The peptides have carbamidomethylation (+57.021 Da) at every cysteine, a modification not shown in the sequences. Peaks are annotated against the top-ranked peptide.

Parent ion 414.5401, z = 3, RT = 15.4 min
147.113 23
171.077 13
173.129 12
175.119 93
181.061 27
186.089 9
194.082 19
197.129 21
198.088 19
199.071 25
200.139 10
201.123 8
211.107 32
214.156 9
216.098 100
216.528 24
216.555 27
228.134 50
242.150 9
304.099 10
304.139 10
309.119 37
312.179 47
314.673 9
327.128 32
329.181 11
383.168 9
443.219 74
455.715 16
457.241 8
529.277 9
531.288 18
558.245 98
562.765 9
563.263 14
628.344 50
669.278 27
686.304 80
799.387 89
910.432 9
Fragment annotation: 175.119 y1, 312.179 y2, 558.245 y4, 686.304 y5, 228.134 b2, 799.387 b7, 669.278 y5-17, 455.715 y7-17^2, 562.765 y9-18^2, 563.263 y9-17^2, 211.107 b2-17, 200.139 a2, 198.088 internal QS-18, 214.156 internal QL-28, 216.098 internal QS, 242.150 internal QL, 329.181 internal SQL, 457.241 internal QSQL
Suggested sequence: VQSQLQDMHR
Conf.: confident
Calculated mass: 1240.5983 Da; Precursor error: +0.2 ppm; Intensity explained: 60%; Bonds covered: 6 of 9; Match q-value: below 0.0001; Species: Bos taurus; Measured neutral mass: 1240.598 Da; Residues whose order the peaks leave open: V1-Q2, S3-L5

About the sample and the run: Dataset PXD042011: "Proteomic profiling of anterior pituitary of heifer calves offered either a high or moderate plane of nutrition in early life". The sample comes from Bos taurus. Recorded for this sample: material: anterior pituitary; treatment: high plane of nutrition; time: 21 weeks of age. Enzyme: trypsin. The fragmentation method was HCD, and the measurements were made on Q Exactive HF.